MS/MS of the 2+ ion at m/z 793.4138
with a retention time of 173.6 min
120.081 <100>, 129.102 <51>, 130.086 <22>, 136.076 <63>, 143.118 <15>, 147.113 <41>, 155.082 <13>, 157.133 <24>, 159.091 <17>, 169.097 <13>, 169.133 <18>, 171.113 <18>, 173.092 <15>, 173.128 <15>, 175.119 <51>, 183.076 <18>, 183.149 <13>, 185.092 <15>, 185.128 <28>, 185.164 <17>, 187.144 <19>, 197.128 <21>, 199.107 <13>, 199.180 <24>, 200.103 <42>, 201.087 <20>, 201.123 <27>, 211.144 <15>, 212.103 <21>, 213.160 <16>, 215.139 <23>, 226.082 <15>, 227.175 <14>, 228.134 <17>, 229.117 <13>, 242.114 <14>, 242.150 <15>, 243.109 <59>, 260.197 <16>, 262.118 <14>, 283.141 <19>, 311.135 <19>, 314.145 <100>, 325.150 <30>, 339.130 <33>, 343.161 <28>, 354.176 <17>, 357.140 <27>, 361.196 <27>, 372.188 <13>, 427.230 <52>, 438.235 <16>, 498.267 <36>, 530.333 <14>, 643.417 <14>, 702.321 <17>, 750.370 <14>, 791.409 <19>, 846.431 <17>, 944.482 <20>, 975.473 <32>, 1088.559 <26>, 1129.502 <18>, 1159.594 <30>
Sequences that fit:
1. [+43.0058]-AQALAIETEAELQR, 0.90
Modified residues: carbamylation on the N-terminus; Protein match: Major vault protein (MVP, Q14764); Species: Homo sapiens
Peaks accounted for: 314.145 = b(3), 243.109 = b(2), 427.230 = b(4), 175.119 = y(1), 498.267 = b(5), 975.473 = y(8), 1159.594 = y(10), 1088.559 = y(9), 846.431 = y(7), 226.082 = b(2)-NH3

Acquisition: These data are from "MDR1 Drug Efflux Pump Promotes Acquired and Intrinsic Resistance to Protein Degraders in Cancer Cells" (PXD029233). Sample source (organism): Homo sapiens. Recorded for this sample: strain: SUM159; material: cancer cells; resistance: MZ1-resistant; extract: total proteome. The proteins were cleaved with trypsin. Fragmentation was carried out by HCD.